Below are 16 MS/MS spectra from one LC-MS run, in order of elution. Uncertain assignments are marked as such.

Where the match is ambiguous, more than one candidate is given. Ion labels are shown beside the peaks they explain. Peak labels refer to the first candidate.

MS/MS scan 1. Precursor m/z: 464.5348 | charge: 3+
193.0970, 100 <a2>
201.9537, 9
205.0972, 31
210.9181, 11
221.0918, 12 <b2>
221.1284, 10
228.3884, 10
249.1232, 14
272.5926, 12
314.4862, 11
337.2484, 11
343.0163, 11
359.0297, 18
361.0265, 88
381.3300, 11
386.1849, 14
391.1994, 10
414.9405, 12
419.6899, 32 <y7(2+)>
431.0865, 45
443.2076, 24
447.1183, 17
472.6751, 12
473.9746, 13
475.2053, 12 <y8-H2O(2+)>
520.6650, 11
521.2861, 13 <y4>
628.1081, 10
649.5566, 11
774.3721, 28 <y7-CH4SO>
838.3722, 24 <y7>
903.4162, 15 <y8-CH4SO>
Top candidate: GYGFESDDAM(ox)KR
Confidence: fairly confident, 90%
Calculated monoisotopic mass: 1390.5823 Da; Share of listed intensity explained: 36%; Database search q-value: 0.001; From protein: LPS export ABC transporter periplasmic protein LptC (CT0253, Q8KFR9)

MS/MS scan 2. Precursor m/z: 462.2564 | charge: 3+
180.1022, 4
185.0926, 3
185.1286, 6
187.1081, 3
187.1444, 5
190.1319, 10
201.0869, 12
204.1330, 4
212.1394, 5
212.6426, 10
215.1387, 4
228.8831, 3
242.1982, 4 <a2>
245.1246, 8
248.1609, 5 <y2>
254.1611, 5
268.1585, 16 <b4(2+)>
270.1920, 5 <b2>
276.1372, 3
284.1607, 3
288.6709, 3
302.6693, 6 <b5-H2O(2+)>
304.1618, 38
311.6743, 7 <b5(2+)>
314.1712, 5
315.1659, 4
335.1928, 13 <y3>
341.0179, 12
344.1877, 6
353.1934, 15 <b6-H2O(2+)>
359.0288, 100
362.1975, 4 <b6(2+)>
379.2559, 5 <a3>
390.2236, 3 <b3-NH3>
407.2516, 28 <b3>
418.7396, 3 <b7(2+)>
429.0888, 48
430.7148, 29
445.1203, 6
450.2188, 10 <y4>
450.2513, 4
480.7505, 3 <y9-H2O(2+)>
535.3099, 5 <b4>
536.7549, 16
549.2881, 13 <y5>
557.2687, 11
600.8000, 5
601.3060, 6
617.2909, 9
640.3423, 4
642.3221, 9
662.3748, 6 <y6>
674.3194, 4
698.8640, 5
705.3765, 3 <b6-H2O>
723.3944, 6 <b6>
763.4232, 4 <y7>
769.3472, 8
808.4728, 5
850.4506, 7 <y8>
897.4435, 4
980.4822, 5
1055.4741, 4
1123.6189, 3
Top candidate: RLHQSTLVDSTK
Confidence: confident, 99%
Calculated monoisotopic mass: 1383.7470 Da; Share of listed intensity explained: 28%; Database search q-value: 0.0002; From protein: Large ribosomal subunit protein bL35 (rpmI, Q8KAM8)

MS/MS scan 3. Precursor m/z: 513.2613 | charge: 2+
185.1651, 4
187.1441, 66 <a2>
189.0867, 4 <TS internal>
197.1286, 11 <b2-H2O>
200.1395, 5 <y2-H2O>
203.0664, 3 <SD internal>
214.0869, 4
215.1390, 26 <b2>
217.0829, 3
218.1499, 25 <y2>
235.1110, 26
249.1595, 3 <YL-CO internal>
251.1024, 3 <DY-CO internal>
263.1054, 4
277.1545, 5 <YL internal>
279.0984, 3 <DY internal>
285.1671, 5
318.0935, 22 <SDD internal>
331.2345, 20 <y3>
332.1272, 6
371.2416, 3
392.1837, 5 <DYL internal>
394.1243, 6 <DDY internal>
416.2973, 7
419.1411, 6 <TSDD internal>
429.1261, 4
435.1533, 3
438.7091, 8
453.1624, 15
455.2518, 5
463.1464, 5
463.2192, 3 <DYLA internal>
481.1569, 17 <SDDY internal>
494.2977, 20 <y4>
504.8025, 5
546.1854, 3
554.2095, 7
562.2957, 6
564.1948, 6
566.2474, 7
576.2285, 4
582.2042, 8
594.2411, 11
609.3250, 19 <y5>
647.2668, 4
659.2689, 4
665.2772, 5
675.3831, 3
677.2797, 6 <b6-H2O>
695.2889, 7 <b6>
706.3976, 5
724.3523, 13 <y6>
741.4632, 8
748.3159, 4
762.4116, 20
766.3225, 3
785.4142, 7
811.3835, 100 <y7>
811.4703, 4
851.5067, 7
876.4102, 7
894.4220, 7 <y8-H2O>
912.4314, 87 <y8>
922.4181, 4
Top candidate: ITSDDYLAK
Confidence: confident, 99%
Calculated monoisotopic mass: 1024.5077 Da; Share of listed intensity explained: 67%; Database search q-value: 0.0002; From protein: Glutamate--tRNA ligase (gltX, Q9F724)

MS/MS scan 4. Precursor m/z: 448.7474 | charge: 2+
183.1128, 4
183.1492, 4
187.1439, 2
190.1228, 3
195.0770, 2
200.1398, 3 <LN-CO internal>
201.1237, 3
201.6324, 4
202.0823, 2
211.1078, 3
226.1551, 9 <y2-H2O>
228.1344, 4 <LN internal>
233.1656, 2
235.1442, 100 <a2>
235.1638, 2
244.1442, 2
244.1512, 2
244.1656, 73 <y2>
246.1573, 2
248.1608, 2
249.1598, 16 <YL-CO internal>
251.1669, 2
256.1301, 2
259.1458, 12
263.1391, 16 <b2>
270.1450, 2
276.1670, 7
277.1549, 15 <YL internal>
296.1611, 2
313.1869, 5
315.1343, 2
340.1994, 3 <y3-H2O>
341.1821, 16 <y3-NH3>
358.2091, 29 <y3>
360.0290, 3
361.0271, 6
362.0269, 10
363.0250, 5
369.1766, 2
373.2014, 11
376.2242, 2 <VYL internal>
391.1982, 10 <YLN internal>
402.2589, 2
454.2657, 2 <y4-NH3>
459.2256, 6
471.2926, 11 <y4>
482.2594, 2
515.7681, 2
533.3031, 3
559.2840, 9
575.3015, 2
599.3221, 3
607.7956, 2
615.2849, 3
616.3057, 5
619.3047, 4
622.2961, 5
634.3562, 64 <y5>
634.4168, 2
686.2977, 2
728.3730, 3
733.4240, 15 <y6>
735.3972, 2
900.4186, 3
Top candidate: YVYLNPK
Confidence: confident, 99%
Calculated monoisotopic mass: 895.4804 Da; Share of listed intensity explained: 70%; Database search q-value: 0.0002; From protein: Phosphoribosylformylglycinamidine synthase subunit PurL (purL, Q8KD17)

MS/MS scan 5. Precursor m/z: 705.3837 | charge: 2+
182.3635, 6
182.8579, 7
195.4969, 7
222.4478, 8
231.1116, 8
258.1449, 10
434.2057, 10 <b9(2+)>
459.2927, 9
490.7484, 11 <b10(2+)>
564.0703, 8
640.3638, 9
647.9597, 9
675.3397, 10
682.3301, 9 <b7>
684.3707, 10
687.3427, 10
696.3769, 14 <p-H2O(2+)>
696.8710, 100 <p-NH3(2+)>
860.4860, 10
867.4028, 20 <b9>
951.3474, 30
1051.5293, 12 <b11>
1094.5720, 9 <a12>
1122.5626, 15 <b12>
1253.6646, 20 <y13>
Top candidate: RGGPNEAQGLAAIR
Confidence: fairly confident, 90%
Calculated monoisotopic mass: 1408.7535 Da; Share of listed intensity explained: 59%; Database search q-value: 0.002; From protein: Citrate lyase, subunit1 (CT1089, Q8KDG1)

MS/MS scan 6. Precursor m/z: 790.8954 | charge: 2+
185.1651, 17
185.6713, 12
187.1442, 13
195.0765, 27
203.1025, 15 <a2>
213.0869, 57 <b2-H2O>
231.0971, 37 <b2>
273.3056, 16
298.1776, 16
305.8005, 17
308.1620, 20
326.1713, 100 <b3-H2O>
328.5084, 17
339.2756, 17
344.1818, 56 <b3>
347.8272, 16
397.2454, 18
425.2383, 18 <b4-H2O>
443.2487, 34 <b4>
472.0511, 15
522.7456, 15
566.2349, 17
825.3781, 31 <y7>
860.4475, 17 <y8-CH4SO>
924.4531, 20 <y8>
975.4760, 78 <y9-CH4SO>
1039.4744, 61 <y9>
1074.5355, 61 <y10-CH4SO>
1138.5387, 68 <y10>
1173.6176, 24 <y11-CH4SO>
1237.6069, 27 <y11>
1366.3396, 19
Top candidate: ETIVVDVNTM(ox)QTSK
Confidence: fairly confident, 90%
Calculated monoisotopic mass: 1579.7763 Da; Share of listed intensity explained: 72%; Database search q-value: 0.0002; From protein: Glutamate synthase, small subunit (gltD-1, Q8KF59)

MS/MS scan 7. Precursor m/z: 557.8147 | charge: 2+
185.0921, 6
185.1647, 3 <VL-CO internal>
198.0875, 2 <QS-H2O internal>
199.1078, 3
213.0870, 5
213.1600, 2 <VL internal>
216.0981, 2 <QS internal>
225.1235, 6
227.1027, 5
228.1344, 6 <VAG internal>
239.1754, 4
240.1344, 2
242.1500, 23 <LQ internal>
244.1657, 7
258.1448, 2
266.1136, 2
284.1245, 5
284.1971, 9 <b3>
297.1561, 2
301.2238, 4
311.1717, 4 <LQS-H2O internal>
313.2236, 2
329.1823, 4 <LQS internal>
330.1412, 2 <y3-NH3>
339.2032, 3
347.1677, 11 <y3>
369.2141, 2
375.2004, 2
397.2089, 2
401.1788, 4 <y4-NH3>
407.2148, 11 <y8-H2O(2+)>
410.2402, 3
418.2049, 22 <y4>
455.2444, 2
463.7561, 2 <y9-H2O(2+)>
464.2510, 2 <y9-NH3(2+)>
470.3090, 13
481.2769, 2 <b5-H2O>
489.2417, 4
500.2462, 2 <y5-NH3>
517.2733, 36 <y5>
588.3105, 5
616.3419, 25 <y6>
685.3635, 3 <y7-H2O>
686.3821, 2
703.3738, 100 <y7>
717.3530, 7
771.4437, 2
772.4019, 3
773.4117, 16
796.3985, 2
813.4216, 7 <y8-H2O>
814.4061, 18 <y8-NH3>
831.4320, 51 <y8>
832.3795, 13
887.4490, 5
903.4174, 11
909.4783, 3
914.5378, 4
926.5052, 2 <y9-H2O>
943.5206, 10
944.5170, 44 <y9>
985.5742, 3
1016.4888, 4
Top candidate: AVLQSVVAGDR
Confidence: confident, 99%
Calculated monoisotopic mass: 1113.6142 Da; Share of listed intensity explained: 69%; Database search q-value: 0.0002; From protein: Uncharacterized protein (CT0912, Q8KDY2)

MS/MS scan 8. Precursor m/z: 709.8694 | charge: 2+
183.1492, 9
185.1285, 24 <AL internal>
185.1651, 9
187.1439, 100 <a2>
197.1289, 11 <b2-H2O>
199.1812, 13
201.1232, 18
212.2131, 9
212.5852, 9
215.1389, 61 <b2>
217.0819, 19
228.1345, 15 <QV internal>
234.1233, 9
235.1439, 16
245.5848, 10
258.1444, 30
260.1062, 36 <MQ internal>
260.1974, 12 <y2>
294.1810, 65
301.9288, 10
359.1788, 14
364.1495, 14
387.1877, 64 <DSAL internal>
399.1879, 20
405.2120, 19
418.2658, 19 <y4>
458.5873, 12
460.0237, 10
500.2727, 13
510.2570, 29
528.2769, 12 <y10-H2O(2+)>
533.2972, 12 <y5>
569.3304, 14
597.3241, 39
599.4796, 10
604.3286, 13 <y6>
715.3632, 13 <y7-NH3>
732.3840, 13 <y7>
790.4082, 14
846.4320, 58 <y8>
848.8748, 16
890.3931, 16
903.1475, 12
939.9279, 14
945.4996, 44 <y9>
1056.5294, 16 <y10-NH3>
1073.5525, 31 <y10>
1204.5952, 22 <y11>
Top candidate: TLMQVNQADSALK
Confidence: confident, 99%
Calculated monoisotopic mass: 1417.7235 Da; Share of listed intensity explained: 54%; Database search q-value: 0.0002; From protein: Large ribosomal subunit protein bL21 (rplU, Q8KCB8)

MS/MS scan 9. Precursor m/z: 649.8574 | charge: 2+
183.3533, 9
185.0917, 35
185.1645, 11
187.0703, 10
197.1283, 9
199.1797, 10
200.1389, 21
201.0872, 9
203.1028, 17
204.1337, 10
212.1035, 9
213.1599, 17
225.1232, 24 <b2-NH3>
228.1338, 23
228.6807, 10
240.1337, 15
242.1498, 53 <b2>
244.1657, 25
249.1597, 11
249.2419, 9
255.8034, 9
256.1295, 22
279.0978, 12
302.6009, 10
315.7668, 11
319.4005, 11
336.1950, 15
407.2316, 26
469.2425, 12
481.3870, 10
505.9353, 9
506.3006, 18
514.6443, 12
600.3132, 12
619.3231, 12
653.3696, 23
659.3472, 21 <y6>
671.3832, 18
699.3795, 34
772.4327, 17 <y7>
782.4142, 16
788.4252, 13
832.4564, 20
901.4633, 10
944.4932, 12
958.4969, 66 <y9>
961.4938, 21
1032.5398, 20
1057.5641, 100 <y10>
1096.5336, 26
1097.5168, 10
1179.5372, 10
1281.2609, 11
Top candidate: IQVGEINGDVVR
Confidence: fairly confident, 90%
Calculated monoisotopic mass: 1297.6990 Da; Share of listed intensity explained: 29%; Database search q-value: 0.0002; From protein: Mechanosensitive ion channel family protein (CT2016, Q8KAY4)
Apparently also in the isolation window: TTAENEFVM(ox)LK, charge 2, m/z 649.82; its peaks: b2 203.1028, y3 407.2316, y4 506.3006, y5 653.3696, y6 782.4142, y9 1096.5336

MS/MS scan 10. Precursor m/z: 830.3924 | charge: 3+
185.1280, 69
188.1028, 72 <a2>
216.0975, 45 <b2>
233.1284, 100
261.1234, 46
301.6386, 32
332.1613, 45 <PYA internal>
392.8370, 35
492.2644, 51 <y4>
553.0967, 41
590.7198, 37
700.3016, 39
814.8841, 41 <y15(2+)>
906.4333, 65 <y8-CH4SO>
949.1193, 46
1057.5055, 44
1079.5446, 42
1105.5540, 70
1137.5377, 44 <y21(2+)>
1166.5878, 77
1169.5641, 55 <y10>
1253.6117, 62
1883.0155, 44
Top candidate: NTPYASQVTSEAAAKEAYDLGM(ox)R
Confidence: tentative, 60%

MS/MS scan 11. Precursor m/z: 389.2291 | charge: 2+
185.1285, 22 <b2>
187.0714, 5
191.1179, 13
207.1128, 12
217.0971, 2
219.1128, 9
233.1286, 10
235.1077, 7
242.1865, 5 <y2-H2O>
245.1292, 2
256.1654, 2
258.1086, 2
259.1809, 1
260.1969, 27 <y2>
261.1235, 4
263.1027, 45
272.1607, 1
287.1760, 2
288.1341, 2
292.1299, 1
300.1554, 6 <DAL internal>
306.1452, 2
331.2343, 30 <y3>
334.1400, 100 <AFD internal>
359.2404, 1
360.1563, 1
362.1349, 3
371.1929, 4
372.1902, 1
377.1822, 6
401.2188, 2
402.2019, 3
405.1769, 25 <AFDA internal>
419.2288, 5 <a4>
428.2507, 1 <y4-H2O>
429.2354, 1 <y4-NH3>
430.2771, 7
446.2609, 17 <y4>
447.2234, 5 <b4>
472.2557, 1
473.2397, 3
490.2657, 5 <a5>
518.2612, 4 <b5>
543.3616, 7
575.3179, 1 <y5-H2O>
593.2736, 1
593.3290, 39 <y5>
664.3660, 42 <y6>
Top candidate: LAFDALK
Confidence: confident, 99%
Calculated monoisotopic mass: 776.4432 Da; Share of listed intensity explained: 67%; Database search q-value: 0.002; From protein: 1-deoxy-D-xylulose 5-phosphate reductoisomerase (dxr, Q8KG43)

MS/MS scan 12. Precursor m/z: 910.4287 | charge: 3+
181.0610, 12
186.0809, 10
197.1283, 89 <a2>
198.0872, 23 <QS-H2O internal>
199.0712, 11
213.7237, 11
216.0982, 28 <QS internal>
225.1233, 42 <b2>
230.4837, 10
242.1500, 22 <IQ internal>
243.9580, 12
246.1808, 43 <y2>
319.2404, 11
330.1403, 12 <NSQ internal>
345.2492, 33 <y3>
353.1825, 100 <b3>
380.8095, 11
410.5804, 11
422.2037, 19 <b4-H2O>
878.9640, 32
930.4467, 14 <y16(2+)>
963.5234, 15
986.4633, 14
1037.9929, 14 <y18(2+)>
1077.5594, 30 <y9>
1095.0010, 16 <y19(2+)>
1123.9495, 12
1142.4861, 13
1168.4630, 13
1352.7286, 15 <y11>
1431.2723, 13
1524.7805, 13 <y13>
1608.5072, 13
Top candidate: (pyro)-QIQSTNSQM(ox)TSGDFKDFNENIVVK
Confidence: fairly confident, 90%
Calculated monoisotopic mass: 2728.2650 Da; Share of listed intensity explained: 70%; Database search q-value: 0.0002; From protein: AcrB/AcrD/AcrF family protein (CT2047, Q8KAV4)

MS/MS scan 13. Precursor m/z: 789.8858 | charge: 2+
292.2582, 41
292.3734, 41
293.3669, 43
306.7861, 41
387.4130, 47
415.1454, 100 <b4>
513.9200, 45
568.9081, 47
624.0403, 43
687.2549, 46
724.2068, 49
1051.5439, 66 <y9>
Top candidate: (pyro)-QSTDIVDVVSDYVR
Confidence: tentative, 60%

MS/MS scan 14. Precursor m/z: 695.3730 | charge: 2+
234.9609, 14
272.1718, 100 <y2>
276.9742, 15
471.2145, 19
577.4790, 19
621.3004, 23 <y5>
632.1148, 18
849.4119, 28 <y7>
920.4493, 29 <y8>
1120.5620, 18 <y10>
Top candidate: GLVSLADIFSDPR
Confidence: fairly confident, 90%
Calculated monoisotopic mass: 1388.7300 Da; Share of listed intensity explained: 70%; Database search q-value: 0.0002; From protein: CRISPR-associated protein, CT1972 family (CT1972, Q8KB26)

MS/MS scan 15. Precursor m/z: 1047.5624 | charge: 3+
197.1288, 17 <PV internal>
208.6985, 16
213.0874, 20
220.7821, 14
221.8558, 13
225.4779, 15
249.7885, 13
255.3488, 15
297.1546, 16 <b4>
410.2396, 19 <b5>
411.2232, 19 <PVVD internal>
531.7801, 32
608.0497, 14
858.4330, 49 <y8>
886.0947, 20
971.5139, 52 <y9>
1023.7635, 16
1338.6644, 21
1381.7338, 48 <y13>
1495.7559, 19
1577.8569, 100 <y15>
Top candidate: GAPAIKPEDVETELIPVPVVDLPLGATEDR
Confidence: tentative, 60%

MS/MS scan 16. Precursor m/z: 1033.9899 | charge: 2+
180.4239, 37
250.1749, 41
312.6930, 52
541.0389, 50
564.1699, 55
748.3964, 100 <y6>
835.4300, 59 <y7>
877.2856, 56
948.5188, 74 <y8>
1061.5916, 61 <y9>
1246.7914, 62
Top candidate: (pyro)-QM(ox)EDINEFILSPEVTFR
Confidence: fairly confident, 90%
Calculated monoisotopic mass: 2065.9667 Da; Share of listed intensity explained: 45%; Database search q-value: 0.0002; From protein: arsenite-transporting ATPase (CT0348, Q8KFH8)

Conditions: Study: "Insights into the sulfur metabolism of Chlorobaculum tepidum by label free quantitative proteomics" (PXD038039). Origin (species): Chlorobaculum tepidum TLS. The sample: material: extracellular sulfur globules; time: 20 hours post incubation. The proteins had been digested by trypsin. The experiment used HCD for fragmentation.